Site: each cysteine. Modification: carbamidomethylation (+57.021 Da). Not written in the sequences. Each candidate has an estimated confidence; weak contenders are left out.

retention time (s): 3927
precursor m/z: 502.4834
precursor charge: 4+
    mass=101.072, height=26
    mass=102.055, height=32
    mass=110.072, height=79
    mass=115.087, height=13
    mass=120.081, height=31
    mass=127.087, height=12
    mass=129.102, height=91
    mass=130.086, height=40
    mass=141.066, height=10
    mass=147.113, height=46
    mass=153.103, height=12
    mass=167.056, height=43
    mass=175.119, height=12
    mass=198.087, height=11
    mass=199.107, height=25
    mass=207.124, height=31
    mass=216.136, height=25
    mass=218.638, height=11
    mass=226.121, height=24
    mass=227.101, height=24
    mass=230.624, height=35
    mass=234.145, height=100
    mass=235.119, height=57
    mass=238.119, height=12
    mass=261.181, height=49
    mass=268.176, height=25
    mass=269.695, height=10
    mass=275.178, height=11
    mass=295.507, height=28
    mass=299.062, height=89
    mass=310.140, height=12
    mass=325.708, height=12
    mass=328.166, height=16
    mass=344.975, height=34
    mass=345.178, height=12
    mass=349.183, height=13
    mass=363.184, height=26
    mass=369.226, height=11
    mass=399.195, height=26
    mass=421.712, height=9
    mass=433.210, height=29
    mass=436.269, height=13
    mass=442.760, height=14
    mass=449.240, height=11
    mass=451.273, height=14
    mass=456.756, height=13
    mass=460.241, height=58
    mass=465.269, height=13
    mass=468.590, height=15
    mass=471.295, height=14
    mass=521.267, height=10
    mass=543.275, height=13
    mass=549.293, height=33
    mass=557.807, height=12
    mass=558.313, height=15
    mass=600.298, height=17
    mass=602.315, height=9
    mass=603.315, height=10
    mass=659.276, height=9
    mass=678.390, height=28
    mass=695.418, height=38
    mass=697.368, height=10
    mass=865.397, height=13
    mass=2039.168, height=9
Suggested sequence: KRVS(+79.97)LEPHQGPGT(+79.97)PESK
Probability: 99%
Close rivals: -
PTMs: phosphorylation on S4 and phosphorylation on T13 | Precursor error: +1.1 ppm | Bonds covered: 4 of 16 | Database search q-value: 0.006 | Taxon: Homo sapiens | Precursor neutral mass: 2005.904 Da
Assigned peaks:
mz,ion
101.072,imm. Q
102.055,imm. E
110.072,imm. H
129.102,y1-H2O
130.086,y1-NH3
147.113,y1
216.136,y2-H2O
230.624,y4(2+)
234.145,y2
268.176,b2-NH3
345.178,y3-H2O
349.183,y7-H3PO4(2+)
363.184,y3
460.241,y4
465.269,b8-H3PO4(2+)
543.275,y5-H3PO4
557.807,b10-H3PO4(2+)
558.313,b10-H3PO4(2+) M+1
600.298,y6-H3PO4
695.418,b6-H3PO4

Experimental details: Sample organism: Homo sapiens. Sample details: health: multiple myeloma; strain: MM.1S; extract: phosphopeptide enrichment (Fe3+-IMAC). The protein sample was treated with trypsin for digestion. Fragmentation: HCD; instrument: Q Exactive Plus.